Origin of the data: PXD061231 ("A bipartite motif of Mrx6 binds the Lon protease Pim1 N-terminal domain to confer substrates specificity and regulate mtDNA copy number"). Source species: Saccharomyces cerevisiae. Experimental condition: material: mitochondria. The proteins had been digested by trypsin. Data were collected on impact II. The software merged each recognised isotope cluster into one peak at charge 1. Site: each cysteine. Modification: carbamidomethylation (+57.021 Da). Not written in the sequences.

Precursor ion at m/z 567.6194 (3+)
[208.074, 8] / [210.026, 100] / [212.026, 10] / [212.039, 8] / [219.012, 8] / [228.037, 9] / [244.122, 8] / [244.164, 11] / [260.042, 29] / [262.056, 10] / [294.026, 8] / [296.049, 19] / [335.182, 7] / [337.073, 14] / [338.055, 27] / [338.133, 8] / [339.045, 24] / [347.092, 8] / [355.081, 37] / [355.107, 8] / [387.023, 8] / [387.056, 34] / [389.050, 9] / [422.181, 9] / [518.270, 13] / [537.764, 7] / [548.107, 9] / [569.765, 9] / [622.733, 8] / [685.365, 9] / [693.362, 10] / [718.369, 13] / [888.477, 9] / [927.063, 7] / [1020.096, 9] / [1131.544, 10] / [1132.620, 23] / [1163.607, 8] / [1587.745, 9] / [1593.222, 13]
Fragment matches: 718.37 [y6], 888.48 [y8 +GI], 1163.61 [y10 +FQ], 1587.75 [y14]
Match: LSSSYFQGIVDDNKK
Certainty: probable, 90%
Modified residues: none
Precursor mass error: -3.1 ppm
Matched intensity: 7%
Backbone bonds with an ion: 4 of 14
Protein: Mitochondrial ATPase complex subunit ATP10 (ATP10, P18496)
Protein positions: 154-168
Protein's organism: Saccharomyces cerevisiae
Order not fixed by the main ion series: S2-Y5, F6-Q7, G8-I9, V10-K15